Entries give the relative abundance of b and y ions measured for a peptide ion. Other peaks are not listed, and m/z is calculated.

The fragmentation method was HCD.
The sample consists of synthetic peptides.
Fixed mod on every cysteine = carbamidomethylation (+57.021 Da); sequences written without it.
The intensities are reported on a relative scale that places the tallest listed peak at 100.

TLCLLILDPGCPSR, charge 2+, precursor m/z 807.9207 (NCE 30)
175.119 1 y1+
215.139 5 b2+
262.151 1 y2+
359.204 8 y3+
375.170 16 b3+
488.254 13 b4+
519.234 1 y4+
576.256 1 y5+
601.338 10 b5+
673.309 100 y6+
700.855 1 y12++
714.422 5 b6+
788.336 18 y7+
827.506 1 b7+
901.420 23 y8+
942.533 1 b8+
1014.504 22 y9+
1127.588 11 y10+
1240.672 5 y11+
1256.638 1 b11+
1400.703 2 y12+

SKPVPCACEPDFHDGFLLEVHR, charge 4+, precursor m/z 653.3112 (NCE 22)
175.119 3 y1+
206.127 2 y3++
216.134 42 b2+
270.648 2 y4++
312.178 4 y2+
313.187 1 b3+
327.190 7 y5++
335.173 3 b6++
370.692 4 b7++
383.732 3 y6++
411.246 9 y3+
412.255 15 b4+
450.707 5 b8++
457.239 5 y11+++
485.777 1 y8++
509.308 1 b5+
515.228 15 b9++
527.932 24 y13+++
540.289 17 y4+
543.291 1 y9++
570.946 1 y14+++
611.820 4 y10++
624.290 7 y15+++
669.339 3 b6+
685.354 7 y11++
690.985 1 b18+++
701.312 1 y17+++
733.663 76 y18+++
733.999 100 b19+++
740.376 5 b7+
742.868 3 y12++
766.457 2 y6+
766.686 3 y19+++
767.022 4 b20+++
791.394 60 y13++
799.037 67 y20+++
812.709 1 b21+++
849.356 1 b15++
855.915 9 y14++
900.407 3 b8+
922.890 9 b16++
935.931 10 y15++
970.547 1 y8+
971.449 7 y16++
979.432 14 b17++
1029.449 8 b9+
1035.974 3 b18++
1051.465 1 y17++
1085.574 1 y9+
1099.991 10 y18++
1100.495 13 b19++
1241.529 1 b11+

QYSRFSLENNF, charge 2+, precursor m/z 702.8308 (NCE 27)
166.086 62 y1+
280.129 39 y2+
292.129 23 b2+
394.172 27 y3+
506.248 9 b8++
523.215 9 y4+
535.262 22 b4+
563.270 21 b9++
682.331 11 b5+
882.447 56 b7+
1011.489 100 b8+
1113.532 63 y9+
1125.532 73 b9+
1239.575 25 b10+

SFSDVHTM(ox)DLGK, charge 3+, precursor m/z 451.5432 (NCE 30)
147.113 35 y1+
204.134 50 y2+
235.108 35 b2+
317.218 67 y3+
322.140 1 b3+
409.197 57 y7++
432.245 8 y4+
458.731 42 y8++
516.245 12 y9++
536.235 2 b5+
559.761 100 y10++
579.281 12 y5+
633.295 9 y11++
680.328 49 y6+
817.387 28 y7+

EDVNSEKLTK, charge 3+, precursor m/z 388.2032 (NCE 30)
147.113 61 y1+
245.077 8 b2+
245.173 4 y4++
248.160 53 y2+
353.211 94 y6++
361.245 43 y3+
410.232 100 y7++
459.766 25 y8++
489.340 41 y4+
517.280 15 y9++
618.382 35 y5+
705.414 74 y6+
819.457 53 y7+

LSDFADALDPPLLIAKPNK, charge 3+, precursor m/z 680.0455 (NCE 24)
147.113 1 y1+
201.123 18 b2+
261.156 1 y2+
316.150 22 b3+
335.716 1 y6++
358.208 7 y3+
392.258 2 y7++
463.219 7 b4+
486.303 3 y4+
497.326 3 y9++
534.256 9 b5+
545.853 100 y10++
557.341 6 y5+
603.366 24 y11++
649.283 6 b6+
659.908 20 y12++
670.425 7 y6+
695.427 22 y13++
720.320 8 b7+
752.940 49 y14++
783.509 5 y7+
788.459 47 y15++
833.404 3 b8+
861.993 17 y16++
896.593 2 y8+
919.507 30 y17++
948.431 7 b9+
963.023 21 y18++
993.646 5 y9+
1045.484 1 b10+
1090.698 22 y10+
1142.536 1 b11+
1205.725 5 y11+
1255.620 1 b12+
1318.809 1 y12+
1368.705 1 b13+
1389.846 1 y13+
1504.873 1 y14+

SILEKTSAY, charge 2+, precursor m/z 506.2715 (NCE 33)
182.081 45 y1+
201.123 74 b2+
253.118 10 y2+
314.207 9 b3+
340.150 2 y3+
406.213 7 y7++
441.198 6 y4+
443.250 3 b4+
569.293 52 y5+
571.345 1 b5+
672.393 3 b6+
698.336 46 y6+
759.425 2 b7+
811.420 100 y7+
830.462 3 b8+

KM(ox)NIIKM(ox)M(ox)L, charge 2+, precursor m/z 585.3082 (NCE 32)
132.102 5 y1+
276.138 35 b2+
279.137 52 y2+
390.181 10 b3+
426.173 69 y3+
446.243 14 b7++
503.265 41 b4+
519.761 22 b8++
554.268 100 y4+
616.349 75 b5+
667.352 70 y5+
744.444 60 b6+
780.436 16 y6+
891.479 12 b7+
894.479 40 y7+
1041.514 23 y8+